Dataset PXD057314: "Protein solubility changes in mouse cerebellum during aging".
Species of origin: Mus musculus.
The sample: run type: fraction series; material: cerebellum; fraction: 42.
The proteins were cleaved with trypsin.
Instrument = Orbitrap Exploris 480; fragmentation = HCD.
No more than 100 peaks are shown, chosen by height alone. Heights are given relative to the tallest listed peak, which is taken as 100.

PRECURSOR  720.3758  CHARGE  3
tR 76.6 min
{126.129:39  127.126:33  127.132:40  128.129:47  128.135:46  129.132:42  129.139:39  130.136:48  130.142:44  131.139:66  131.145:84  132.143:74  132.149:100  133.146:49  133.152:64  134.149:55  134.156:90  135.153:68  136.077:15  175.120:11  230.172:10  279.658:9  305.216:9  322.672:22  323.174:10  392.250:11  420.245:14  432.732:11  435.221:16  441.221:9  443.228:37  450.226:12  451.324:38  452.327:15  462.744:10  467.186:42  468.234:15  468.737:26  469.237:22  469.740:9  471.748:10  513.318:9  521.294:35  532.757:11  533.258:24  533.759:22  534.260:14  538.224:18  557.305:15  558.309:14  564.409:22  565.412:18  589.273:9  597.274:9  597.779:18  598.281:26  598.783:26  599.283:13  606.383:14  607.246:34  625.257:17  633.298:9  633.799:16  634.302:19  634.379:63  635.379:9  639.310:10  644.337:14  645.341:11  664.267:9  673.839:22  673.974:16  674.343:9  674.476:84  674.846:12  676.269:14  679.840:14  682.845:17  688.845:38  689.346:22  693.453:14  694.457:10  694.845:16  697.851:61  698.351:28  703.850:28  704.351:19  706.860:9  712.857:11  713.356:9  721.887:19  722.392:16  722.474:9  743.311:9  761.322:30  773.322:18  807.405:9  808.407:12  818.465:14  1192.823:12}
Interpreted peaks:
451.32 → y1
564.41 → y2
693.45 → y3
420.25 → b1
557.31 → b2
644.34 → b3
322.67 → b3^2
807.41 → b4
468.23 → b5^2
532.76 → b6^2
597.27 → b7^2
392.25 → a1
136.08 → Imm-Y
305.22 → intact tag
126.13 → tag reporter
127.13 → tag reporter
127.13 → tag reporter
128.13 → tag reporter
128.14 → tag reporter
129.13 → tag reporter
129.14 → tag reporter
130.14 → tag reporter
130.14 → tag reporter
131.14 → tag reporter
131.15 → tag reporter
132.14 → tag reporter
132.15 → tag reporter
133.15 → tag reporter
133.15 → tag reporter
134.15 → tag reporter
134.16 → tag reporter
135.15 → tag reporter
323.17 → b3^2 isotope
452.33 → y1 isotope
645.34 → b3 isotope
694.46 → y3 isotope
Candidates, best first:
* (+304.21)-DHSYQEEAAMELK(+304.21) (very high)
Modifications: a TMTpro tag on the N-terminus and a TMTpro tag on K13; Molecular formula: C81[13C]14H149N19[15N]4O31S; Precursor mass error: +9.0 ppm; Protein: Myelin-oligodendrocyte glycoprotein (Mog, Q61885); Residues: 130-142; Taxon: Mus musculus; Order taken from the database: A8-M10